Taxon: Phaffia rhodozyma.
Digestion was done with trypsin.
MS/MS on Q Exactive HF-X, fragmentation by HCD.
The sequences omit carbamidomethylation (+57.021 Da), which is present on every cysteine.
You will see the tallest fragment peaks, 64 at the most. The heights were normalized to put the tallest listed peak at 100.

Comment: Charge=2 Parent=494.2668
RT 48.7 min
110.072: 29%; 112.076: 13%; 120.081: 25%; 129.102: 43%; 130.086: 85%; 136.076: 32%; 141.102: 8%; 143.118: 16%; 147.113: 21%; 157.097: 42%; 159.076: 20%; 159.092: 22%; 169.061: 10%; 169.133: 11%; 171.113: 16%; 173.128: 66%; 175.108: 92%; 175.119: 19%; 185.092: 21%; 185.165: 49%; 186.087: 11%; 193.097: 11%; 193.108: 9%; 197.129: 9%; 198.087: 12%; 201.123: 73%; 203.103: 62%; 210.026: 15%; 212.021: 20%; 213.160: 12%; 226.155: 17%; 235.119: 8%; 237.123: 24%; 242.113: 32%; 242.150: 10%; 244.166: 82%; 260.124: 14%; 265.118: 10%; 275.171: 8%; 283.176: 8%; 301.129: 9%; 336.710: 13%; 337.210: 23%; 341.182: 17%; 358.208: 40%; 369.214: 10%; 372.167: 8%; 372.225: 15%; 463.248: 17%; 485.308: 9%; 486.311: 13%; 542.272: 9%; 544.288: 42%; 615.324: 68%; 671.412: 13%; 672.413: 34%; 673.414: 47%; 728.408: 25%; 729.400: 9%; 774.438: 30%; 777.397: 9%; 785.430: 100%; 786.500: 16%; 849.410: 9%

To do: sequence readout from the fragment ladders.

For the precursor at m/z 494.2668 in charge state 2+, the neutral mass is 986.519 Da.

y ladder as read from the C-terminus, with water plus a proton (19.018) as the base:
y1 147.113: +128.095 = K
y2 244.166: +97.053 = P
y3 358.208: +114.042 = N
y4 544.288: +186.080 = W
y5 615.324: +71.036 = A
y6 728.408: +113.084 = L/I
y7 785.430: +57.022 = G
Between the last y ion and the whole peptide (MH+): 202.10 = maybe A + M, or T + T; order not shown

In the b series, reading runs from the N-terminus and begins at a proton (1.007):
b2 203.103: +202.096 = maybe A + M, or T + T; order not shown
b3 260.124: +57.021 = G

Reading, N- to C-terminus: <202.096>GLAWNPK (unresolved stretches are given as masses). L stands for leucine or isoleucine, which have the same mass.

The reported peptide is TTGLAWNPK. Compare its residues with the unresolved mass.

202.096: TT, 202.095 by calculation
The peptide's calculated mass is 986.519 Da.

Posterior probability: 99%
Fragment matches: 785.430 is y7; 175.108 is a2; 130.086 is y1-NH3; 244.166 is y2; 615.324 is y5; 203.103 is b2; 129.102 is y1-H2O; 544.288 is y4; 358.208 is y3; 242.113 is b3-H2O; 728.408 is y6; 159.092 is Imm-W; 147.113 is y1; 185.092 is b2-H2O; 159.076 is TG internal; 341.182 is y3-NH3; 226.155 is y2-H2O; 171.113 is GL internal; 143.118 is GL-CO internal; 260.124 is b3; 242.150 is GLA internal; 301.129 is WN internal; 372.167 is AWN internal